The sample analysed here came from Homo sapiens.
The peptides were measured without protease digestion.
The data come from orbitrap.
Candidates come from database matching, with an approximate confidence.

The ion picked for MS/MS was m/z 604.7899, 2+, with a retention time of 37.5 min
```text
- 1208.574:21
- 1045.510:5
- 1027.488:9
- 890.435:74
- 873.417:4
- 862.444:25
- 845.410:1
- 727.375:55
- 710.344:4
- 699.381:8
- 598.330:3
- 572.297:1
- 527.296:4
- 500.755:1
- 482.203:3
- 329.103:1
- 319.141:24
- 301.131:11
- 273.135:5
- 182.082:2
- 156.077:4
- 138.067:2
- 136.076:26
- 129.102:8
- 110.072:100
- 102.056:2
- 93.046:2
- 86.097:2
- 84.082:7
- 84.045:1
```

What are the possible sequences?
RLQEAEYHY
ID confidence: 99%

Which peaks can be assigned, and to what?
imm H at 110.072; b7 at 890.435; b6 at 727.375; imm Y at 136.076; a7 at 862.444; y2 at 319.141; precursor at 1208.574; y2-H2O at 301.131; b8 at 1027.488; a6 at 699.381; b6-NH3 at 710.344; b7-NH3 at 873.417; b4 at 527.296; y3 at 482.203; b5 at 598.330; y1 at 182.082; imm L/I at 86.097; imm E at 102.056; imm E-H2O at 84.045

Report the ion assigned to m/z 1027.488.
m/z 1027.488 is identified as b8, representing the first 8 residues (RLQEAEYH), charge 1+.

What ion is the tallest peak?
Peak at m/z 110.072, assigned imm H: the immonium ion of histidine.